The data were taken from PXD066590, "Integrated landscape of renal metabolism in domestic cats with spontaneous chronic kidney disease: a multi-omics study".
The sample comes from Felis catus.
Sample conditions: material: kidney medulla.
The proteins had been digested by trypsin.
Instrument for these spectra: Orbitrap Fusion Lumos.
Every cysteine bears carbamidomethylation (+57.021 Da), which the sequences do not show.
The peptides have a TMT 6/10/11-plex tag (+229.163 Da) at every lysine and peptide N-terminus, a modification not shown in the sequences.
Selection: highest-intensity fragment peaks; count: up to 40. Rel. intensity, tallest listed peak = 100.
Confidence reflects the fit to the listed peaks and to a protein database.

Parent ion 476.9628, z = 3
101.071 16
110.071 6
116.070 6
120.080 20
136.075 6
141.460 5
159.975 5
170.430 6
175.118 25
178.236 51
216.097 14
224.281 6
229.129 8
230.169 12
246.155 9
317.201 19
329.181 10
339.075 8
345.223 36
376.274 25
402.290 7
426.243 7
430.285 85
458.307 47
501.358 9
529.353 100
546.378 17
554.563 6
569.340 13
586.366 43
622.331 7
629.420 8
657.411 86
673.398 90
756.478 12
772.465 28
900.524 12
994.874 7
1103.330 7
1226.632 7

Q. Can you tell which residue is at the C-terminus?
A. R = arginine.

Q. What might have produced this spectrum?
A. SLVQVSQIVAR (99%)

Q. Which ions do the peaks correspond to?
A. {"529.35": "b3", "673.40": "y6", "657.41": "b4", "430.29": "b2", "458.31": "y4", "586.37": "y5", "345.22": "y3", "772.47": "y7", "175.12": "y1", "317.20": "b1", "101.07": "imm. Q", "216.10": "internal SQ", "569.34": "y5-NH3", "230.17": "cleaved tag", "900.52": "y8", "756.48": "b5", "329.18": "internal SQI", "246.16": "y2", "501.36": "a3", "229.13": "y2-NH3", "629.42": "a4", "402.29": "a2"}

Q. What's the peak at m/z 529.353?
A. It is b3 at m/z 529.353: the first 3 residues (SLV), charge 1+.

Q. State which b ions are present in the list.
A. b1, b2, b3, b4 and b5.